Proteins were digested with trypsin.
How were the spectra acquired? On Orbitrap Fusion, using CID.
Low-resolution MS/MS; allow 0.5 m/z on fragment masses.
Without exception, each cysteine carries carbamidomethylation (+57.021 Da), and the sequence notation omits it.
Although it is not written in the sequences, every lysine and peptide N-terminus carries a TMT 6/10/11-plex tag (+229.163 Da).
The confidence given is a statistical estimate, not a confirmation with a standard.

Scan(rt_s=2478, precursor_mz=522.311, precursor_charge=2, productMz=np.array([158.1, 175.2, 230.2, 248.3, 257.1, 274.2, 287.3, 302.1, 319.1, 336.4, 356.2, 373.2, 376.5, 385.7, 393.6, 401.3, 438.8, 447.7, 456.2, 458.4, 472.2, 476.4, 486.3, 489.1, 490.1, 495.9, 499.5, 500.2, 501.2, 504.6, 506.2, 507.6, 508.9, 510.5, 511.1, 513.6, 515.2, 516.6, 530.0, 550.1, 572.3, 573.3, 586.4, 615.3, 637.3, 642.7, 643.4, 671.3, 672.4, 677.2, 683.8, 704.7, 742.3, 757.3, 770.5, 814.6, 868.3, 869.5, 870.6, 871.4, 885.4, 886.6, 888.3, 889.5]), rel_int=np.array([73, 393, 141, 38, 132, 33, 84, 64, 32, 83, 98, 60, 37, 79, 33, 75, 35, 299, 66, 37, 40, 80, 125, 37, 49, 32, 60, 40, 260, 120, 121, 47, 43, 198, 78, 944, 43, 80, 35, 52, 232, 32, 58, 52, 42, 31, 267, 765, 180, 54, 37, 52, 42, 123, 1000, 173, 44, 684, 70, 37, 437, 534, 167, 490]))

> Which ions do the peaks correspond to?
158.1 [y1-NH3]; 175.2 [y1]; 257.1 [y2-NH3]; 274.2 [y2]; 287.3 [b1]; 356.2 [y3-NH3]; 401.3 [b2]; 458.4 [b3]; 472.2 [y4]; 513.6 [prec-H2O^2+]; 515.2 [b4]; 572.3 [b5]; 573.3 [b5 iso1]; 586.4 [y6]; 643.4 [y7]; 671.3 [b6]; 672.4 [b6 iso1]; 757.3 [y8]; 770.5 [b7]; 869.5 [b8]; 870.6 [b8 iso1]

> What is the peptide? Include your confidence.
  GNGGGVVVR [high, 99%]

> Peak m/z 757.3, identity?
The ion y8 gives the peak at m/z 757.3; it corresponds to the last 8 residues (NGGGVVVR), charge 1+.

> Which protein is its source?
Tail specific protease domain-containing protein (PAPYR_5963, A0ABQ8UIP2), residues 351 to 359; number of other genes with the same peptide: 1.

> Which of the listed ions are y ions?
y1, y2, y4, y6, y7 and y8.

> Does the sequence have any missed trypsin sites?
No, none.